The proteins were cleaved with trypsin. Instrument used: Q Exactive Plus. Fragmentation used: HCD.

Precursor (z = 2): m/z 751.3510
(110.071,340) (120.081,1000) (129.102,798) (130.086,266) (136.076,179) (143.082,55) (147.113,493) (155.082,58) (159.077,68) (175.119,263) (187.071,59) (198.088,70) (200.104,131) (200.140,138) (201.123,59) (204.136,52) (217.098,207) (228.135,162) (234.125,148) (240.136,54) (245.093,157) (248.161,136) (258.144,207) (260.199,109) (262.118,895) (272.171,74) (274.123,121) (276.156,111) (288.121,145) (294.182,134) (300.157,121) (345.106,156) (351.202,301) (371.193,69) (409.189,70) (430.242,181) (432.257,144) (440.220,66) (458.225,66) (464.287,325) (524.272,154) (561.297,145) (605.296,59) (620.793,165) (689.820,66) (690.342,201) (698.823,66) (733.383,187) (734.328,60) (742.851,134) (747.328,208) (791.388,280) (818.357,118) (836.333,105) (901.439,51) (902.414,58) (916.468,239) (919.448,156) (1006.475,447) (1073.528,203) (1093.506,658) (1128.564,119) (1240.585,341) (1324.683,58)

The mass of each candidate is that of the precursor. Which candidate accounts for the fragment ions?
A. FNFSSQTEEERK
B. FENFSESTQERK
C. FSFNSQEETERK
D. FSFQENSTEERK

FNFSSQTEEERK, option A. For the b and y ions, the match counts are 12 for A, 2 for B, 5 for C and 3 for D.

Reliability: fairly confident
Fragment annotation: 120.081 = Imm-F; 129.102 = y1-H2O; 130.086 = y1-NH3; 147.113 = y1; 234.125 = a2; 245.093 = b2-NH3; 262.118 = b2; 409.189 = b3; 432.257 = y3; 561.297 = y4; 620.793 = y10++; 690.342 = y5; 791.388 = y6; 901.439 = y7-H2O; 902.414 = y7-NH3; 919.448 = y7; 1006.475 = y8; 1093.506 = y9; 1240.585 = y10